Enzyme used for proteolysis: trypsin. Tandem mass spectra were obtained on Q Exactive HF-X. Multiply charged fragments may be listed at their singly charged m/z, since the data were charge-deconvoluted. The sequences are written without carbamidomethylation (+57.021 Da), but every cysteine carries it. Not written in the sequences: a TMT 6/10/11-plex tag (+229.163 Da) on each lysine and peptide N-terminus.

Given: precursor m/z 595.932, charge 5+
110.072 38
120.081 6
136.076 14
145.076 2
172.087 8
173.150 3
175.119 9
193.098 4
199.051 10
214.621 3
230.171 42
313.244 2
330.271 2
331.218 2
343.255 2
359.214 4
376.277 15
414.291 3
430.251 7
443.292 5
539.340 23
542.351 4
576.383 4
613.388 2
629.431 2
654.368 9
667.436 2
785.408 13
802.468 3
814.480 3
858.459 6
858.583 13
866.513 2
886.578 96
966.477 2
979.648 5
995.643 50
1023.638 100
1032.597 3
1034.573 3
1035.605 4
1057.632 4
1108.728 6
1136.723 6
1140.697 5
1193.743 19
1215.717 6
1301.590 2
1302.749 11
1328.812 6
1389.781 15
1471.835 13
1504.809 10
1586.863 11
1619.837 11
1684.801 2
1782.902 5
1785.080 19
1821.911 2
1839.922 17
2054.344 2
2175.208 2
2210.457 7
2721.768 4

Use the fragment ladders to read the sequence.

Precursor at m/z 595.932 and 5+, hence neutral mass 2974.624 Da.

The y ladder begins at 19.018 (water plus a proton) and is read from the C-terminus:
y1 376.277: +357.259 = K(+229.16)
y2 539.340: +163.063 = Y
y3 654.368: +115.028 = D
y5 858.459: +204.091 = possibly F + G (order not shown)
y6 1215.717: +357.258 = K(+229.16)
y7 1302.749: +87.032 = S
y8 1389.781: +87.032 = S
y9 1504.809: +115.028 = D
y10 1619.837: +115.028 = D
y11 1782.902: +163.065 = Y
y12 1839.922: +57.020 = G
The gap from the last y ion to the whole peptide (MH+) is 1135.71, which corresponds to a gap of unknown composition

b ladder as read from the N-terminus, with a proton (1.007) as the base:
b1 359.214: +358.207 = E with the terminal +229.16
b2 430.251: +71.037 = A
b4 886.578: +456.327 = possibly K(+229.16) + V (order not shown)
b5 1023.638: +137.060 = H
b6 1136.723: +113.085 = L/I
b7 1193.743: +57.020 = G
b9 1471.835: +278.092 = possibly D + Y, or F + M, or M + M(+15.99) (order not shown)
b10 1586.863: +115.028 = D
b 2175.208: +588.345 = a gap of unknown composition

Between the cleavages of b 2175.208 and y 858.459, by the precursor mass: 57.03 = G
Between the cleavages of b 2175.208 and y 654.368, by the precursor mass: 147.06 = F

Partial sequence: EA[456.327]HLGYDDSSKGFDYK. Any L could be I.

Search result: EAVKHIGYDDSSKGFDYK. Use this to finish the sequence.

456.327: VK[TMT6plex], 456.326 by calculation
Peptide mass: 2974.621 Da (calculated).

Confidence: confident
What each peak is: 110.072 = immonium H, 120.081 = immonium F, 136.076 = immonium Y, 230.171 = tag ion, 331.218 = a1, 359.214 = b1, 376.277 = y1, 430.251 = b2, 539.340 = y2, 654.368 = y3, 858.459 = y5, 858.583 = a4, 886.578 = b4, 995.643 = a5, 1023.638 = b5, 1108.728 = a6, 1136.723 = b6, 1193.743 = b7, 1215.717 = y6, 1302.749 = y7, 1389.781 = y8, 1471.835 = b9, 1504.809 = y9, 1586.863 = b10, 1619.837 = y10, 1782.902 = y11, 1821.911 = y12-H2O, 1839.922 = y12, 2175.208 = b14